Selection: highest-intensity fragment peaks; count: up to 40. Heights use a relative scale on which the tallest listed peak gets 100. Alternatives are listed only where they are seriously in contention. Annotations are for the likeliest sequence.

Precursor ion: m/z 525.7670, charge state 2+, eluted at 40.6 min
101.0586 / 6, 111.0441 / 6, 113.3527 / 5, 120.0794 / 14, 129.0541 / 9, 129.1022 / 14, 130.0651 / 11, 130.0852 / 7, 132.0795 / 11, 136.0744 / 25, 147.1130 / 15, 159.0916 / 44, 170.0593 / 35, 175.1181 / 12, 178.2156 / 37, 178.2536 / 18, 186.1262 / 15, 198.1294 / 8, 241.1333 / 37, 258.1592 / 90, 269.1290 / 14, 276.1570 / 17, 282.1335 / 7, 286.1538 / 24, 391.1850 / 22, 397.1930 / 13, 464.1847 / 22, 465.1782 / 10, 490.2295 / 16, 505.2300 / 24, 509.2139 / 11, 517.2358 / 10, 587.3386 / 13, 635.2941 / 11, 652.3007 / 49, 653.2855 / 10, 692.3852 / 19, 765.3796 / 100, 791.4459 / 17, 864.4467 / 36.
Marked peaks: {"F immonium": 120.0794, "y1-H2O": 129.1022, "y1-NH3": 130.0852, "y1": 147.1130, "W immonium": 159.0916, "a2": 258.1592, "y2": 276.1570, "b2": 286.1538, "y3": 391.1850, "internal-IFND": 490.2295, "y4": 505.2300, "y5": 652.3007, "y6": 765.3796, "y7": 864.4467}
Potential peptides:
* WVIFNDEK	99%
Mass error: +1.2 ppm
Cleavages seen: 7 of 7
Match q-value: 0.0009
From protein: Uncharacterized protein (I4F81_004837, A0ACC3BXF4)
Precursor neutral mass: 1049.519 Da
Order not shown by the fragments: none

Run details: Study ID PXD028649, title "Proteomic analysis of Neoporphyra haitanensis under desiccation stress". In terms of species, the sample is from Pyropia haitanensis. Sample details: material: thalli; treatment: desiccation to 5% relative water content. The proteins underwent trypsin digestion. Mass spectrometer Orbitrap Fusion Lumos, fragmentation HCD.